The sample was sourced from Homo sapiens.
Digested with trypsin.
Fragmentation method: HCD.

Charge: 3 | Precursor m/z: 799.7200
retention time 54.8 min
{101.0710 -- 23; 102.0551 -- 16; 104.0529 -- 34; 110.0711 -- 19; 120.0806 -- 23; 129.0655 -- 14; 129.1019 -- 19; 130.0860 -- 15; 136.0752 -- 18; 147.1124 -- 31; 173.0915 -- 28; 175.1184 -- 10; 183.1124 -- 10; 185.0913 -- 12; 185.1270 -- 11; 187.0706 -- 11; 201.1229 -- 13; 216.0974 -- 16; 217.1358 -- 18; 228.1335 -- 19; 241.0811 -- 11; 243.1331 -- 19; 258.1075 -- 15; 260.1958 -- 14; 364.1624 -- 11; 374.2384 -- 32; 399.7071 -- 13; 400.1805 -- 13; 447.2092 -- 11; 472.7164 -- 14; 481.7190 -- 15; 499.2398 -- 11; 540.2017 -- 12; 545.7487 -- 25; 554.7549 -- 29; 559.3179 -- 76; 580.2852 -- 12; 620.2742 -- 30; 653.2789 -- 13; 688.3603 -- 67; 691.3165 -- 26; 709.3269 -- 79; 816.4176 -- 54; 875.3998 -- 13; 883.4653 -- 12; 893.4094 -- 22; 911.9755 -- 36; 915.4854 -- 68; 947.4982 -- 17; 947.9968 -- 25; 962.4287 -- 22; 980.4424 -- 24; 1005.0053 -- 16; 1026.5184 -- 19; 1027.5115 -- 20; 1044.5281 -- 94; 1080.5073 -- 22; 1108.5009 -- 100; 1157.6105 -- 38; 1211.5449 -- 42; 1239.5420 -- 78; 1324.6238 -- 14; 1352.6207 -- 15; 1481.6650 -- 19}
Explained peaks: 147.1124 y1, 260.1958 y2, 374.2384 y3, 559.3179 y5, 688.3603 y6, 816.4176 y7, 915.4854 y8, 1044.5281 y9, 1157.6105 y10, 580.2852 b4, 709.3269 b5, 893.4094 b7, 447.2092 b7 2+, 980.4424 b8, 1108.5009 b9, 554.7549 b9 2+, 1239.5420 b10, 620.2742 b10 2+, 1352.6207 b11, 1481.6650 b12, 129.1019 y1-H2O, 130.0860 y1-NH3, 399.7071 y7-H2O 2+, 1026.5184 y9-H2O, 691.3165 b5-H2O, 875.3998 b7-H2O, 962.4287 b8-H2O, 481.7190 b8-H2O 2+, 545.7487 b9-H2O 2+, 102.0551 a1, 1080.5073 a9, 1211.5449 a10, 1324.6238 a11, 185.0913 PS internal, 187.0706 EG internal, 216.0974 SQ internal, 228.1335 VQ internal, 243.1331 IE internal, 258.1075 QE internal, 400.1805 PSSQ internal, 101.0710 imm(Q), 104.0529 imm(M), 120.0806 imm(F)
Peptide call: EFRFEPSSQMIEVQEGQNLK picked at isotope +1
Conf.: 90%
Formula: C104H162N28O35S; Explained intensity: 80%; Bond coverage: 14 of 19; Precursor neutral mass: 2396.138 Da (M+1 peak); Order not shown by the fragments: E1-F4, P6-S7, G16-Q17